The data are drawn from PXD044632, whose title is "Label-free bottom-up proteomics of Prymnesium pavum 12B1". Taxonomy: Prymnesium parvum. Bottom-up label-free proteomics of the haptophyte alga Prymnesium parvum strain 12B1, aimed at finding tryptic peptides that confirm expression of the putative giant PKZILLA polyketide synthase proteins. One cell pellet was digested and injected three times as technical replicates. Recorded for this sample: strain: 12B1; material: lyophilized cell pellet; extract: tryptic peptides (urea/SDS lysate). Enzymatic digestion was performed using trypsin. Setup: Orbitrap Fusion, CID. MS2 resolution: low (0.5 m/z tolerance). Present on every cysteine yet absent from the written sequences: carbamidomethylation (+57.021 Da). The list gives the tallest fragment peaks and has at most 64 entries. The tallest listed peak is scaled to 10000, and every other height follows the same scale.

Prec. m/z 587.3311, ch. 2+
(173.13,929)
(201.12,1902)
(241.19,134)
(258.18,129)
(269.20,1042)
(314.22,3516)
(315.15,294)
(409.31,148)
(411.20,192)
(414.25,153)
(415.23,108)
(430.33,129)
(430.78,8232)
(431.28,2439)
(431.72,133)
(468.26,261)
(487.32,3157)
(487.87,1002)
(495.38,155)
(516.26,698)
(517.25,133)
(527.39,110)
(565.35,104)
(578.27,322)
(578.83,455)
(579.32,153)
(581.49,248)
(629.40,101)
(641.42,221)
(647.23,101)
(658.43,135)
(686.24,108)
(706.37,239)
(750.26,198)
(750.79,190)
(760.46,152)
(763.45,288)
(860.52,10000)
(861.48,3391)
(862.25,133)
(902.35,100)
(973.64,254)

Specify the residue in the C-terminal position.
Arginine, i.e. R.

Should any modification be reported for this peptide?
None to report.

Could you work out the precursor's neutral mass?
1172.648 Da, calculated as (m/z − 1.00728) × 2.

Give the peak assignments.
{"173.13": "a_2", "201.12": "b_2", "314.22": "b_3", "430.78": "y_8++", "468.26": "b_5", "487.32": "y_9++", "565.35": "b_6", "578.27": "prec-H2O++", "706.37": "y_6", "763.45": "y_7", "860.52": "y_8", "861.48": "y_8 iso1", "973.64": "y_9"}

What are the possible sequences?
SLLPGPLSFSR, probability 0.99

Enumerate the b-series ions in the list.
b2, b3, b5 and b6.

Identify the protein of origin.
Plastid lipid-associated protein/fibrillin conserved domain-containing protein (AB1Y20_010951, A0AB34ISY6), residues 198 to 208.

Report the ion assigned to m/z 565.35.
You are looking at b_6 at m/z 565.35, which corresponds to the first 6 residues (SLLPGP), charge 1+.